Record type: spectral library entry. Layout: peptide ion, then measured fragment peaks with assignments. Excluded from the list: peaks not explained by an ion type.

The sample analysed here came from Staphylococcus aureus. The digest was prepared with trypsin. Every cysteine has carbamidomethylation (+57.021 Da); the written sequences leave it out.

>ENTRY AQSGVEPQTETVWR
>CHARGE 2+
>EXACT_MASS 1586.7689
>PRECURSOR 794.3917
175.119/0.05 "y1"
183.076/0.14 "b2-NH3"
200.103/0.24 "b2"
226.118/0.02 "internal PQ"
244.130/0.11 "internal SGV"
287.134/0.05 "b3"
326.146/0.04 "b4-H2O"
327.131/0.03 "b4-NH3"
327.167/0.08 "internal PQT"
344.157/0.03 "b4"
355.162/0.07 "internal EPQ"
361.197/0.08 "y2"
373.171/0.08 "internal SGVE"
415.231/0.05 "a5"
425.215/0.04 "b5-H2O"
443.226/0.04 "b5"
508.759/0.08 "y8(2+)"
544.275/0.02 "a6"
561.318/0.09 "y4"
572.269/0.03 "b6"
690.360/0.02 "y5"
785.377/0.06 "precursor-H2O(2+)"
791.409/0.06 "y6"
919.479/0.03 "y7"
998.493/0.03 "y8-H2O"
1016.515/1.00 "y8"
1127.555/0.05 "y9-H2O"
1145.558/0.41 "y9"
1244.622/0.08 "y10"
1301.653/0.09 "y11"
1388.688/0.29 "y12"
Confidence: 99%

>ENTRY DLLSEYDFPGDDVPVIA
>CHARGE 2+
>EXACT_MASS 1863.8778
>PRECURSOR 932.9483
136.075/0.05 "imm. Y"
169.134/0.60 "internal VP-CO"
185.165/0.06 "internal VI-CO"
197.129/1.00 "internal VP"
201.123/0.22 "a2"
203.139/0.52 "y2"
213.160/0.06 "internal VI"
217.082/0.07 "internal SE"
229.118/0.41 "b2"
270.108/0.08 "internal PGD"
310.212/0.31 "internal PVI"
312.156/0.05 "internal DVP"
342.202/0.23 "b3"
380.144/0.04 "internal SEY"
385.135/0.41 "internal PGDD"
399.260/0.66 "y4"
408.141/0.04 "internal EYD"
411.224/0.10 "b4-H2O"
427.182/0.08 "internal DDVP"
429.235/0.09 "b4"
484.204/0.41 "internal PGDDV"
495.173/0.13 "internal SEYD"
540.267/0.13 "b5-H2O"
558.280/0.08 "b5"
703.330/0.05 "b6-H2O"
721.345/0.08 "b6"
818.356/0.05 "b7-H2O"
836.368/0.12 "b7"
882.460/0.18 "y9"
965.425/0.12 "b8-H2O"
983.435/0.25 "b8"
1367.568/0.09 "b12"
1448.628/0.08 "b13-H2O"
1466.637/0.14 "b13"
Confidence: 99%